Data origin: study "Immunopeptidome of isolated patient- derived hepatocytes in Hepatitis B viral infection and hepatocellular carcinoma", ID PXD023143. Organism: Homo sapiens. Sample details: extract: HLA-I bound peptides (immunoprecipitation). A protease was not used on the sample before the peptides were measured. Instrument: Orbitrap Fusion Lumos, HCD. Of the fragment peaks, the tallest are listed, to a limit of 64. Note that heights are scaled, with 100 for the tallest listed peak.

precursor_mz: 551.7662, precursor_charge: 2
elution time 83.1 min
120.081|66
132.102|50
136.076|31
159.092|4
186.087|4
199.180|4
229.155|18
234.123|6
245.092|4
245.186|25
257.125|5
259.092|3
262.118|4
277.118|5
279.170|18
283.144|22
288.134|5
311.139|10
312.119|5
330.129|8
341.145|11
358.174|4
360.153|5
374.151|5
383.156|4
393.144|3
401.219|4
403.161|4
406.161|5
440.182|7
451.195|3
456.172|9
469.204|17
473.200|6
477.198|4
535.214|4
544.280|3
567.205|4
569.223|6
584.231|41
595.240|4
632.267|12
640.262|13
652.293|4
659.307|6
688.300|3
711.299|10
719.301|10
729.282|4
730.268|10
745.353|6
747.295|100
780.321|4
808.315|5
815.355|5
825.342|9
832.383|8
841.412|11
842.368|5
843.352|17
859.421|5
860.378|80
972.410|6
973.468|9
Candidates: {"M[+15.9949]PLDTNWPL": "90%"}
PTMs: oxidation on M1; Molecular formula: C50H75N11O15S; Mass error: +1.2 ppm; Share of listed intensity explained: 13%; Cleavages seen: 6 of 8; Protein's organism: Homo sapiens
Peak labels:
120.081|66 <?>
132.102|50 <y1>
136.076|31 <?>
159.092|4 <imm(W)>
186.087|4 <?>
199.180|4 <?>
229.155|18 <y2>
234.123|6 <?>
245.092|4 <b2>
245.186|25 <?>
257.125|5 <?>
259.092|3 <?>
262.118|4 <?>
277.118|5 <?>
279.170|18 <?>
283.144|22 <?>
288.134|5 <?>
311.139|10 <?>
312.119|5 <?>
330.129|8 <?>
341.145|11 <?>
358.174|4 <b3>
360.153|5 <?>
374.151|5 <?>
383.156|4 <?>
393.144|3 <?>
401.219|4 <?>
403.161|4 <?>
406.161|5 <?>
440.182|7 <?>
451.195|3 <?>
456.172|9 <?>
469.204|17 <?>
473.200|6 <b4>
477.198|4 <?>
535.214|4 <?>
544.280|3 <?>
567.205|4 <?>
569.223|6 <?>
584.231|41 <?>
595.240|4 <?>
632.267|12 <?>
640.262|13 <?>
652.293|4 <?>
659.307|6 <?>
688.300|3 <b6>
711.299|10 <?>
719.301|10 <?>
729.282|4 <?>
730.268|10 <?>
745.353|6 <y6>
747.295|100 <?>
780.321|4 <?>
808.315|5 <?>
815.355|5 <?>
825.342|9 <?>
832.383|8 <?>
841.412|11 <y7-NH3>
842.368|5 <?>
843.352|17 <?>
859.421|5 <?>
860.378|80 <?>
972.410|6 <?>
973.468|9 <?>